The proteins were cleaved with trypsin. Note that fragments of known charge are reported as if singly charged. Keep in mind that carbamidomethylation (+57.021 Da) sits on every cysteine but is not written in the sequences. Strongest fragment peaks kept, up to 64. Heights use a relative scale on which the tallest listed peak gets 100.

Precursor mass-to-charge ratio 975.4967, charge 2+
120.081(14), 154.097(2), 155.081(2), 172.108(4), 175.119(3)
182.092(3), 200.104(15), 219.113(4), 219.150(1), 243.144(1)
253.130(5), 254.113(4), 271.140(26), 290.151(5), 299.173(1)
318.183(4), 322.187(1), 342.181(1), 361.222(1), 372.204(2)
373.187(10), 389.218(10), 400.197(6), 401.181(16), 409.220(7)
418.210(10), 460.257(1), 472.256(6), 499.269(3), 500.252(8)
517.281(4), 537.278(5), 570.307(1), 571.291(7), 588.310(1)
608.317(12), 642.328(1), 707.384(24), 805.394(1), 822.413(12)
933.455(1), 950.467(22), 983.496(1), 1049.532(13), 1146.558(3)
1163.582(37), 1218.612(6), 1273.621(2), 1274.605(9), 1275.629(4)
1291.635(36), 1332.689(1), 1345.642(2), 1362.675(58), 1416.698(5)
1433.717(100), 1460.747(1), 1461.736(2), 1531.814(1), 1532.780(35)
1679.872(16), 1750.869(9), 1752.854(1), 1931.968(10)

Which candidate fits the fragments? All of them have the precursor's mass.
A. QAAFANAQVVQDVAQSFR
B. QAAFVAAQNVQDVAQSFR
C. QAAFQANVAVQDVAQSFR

Final answer: B, QAAFVAAQNVQDVAQSFR.

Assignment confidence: very high
Fragment annotation: 120.081 (immonium F) | 172.108 (a2) | 175.119 (y1) | 182.092 (b2-H2O) | 200.104 (b2) | 219.113 (int AF) | 243.144 (a3) | 253.130 (b3-H2O) | 254.113 (b3-NH3) | 271.140 (b3) | 290.151 (int AAF) | 299.173 (int VAQ) | 318.183 (int AFV) | 322.187 (y2) | 389.218 (int AAFV) | 400.197 (b4-H2O) | 401.181 (b4-NH3) | 409.220 (y3) | 418.210 (b4) | 499.269 (b5-H2O) | 500.252 (b5-NH3) | 517.281 (b5) | 537.278 (y4) | 570.307 (b6-H2O) | 571.291 (b6-NH3) | 588.310 (b6) | 608.317 (y5) | 642.328 (b7-NH3) | 707.384 (y6) | 805.394 (y7-NH3) | 822.413 (y7) | 933.455 (y8-NH3) | 950.467 (y8) | 983.496 (b10-NH3) | 1049.532 (y9) | 1146.558 (y10-NH3) | 1163.582 (y10) | 1273.621 (y11-H2O) | 1274.605 (y11-NH3) | 1291.635 (y11) | 1345.642 (y12-NH3) | 1362.675 (y12) | 1416.698 (y13-NH3) | 1433.717 (y13) | 1532.780 (y14) | 1679.872 (y15) | 1750.869 (y16)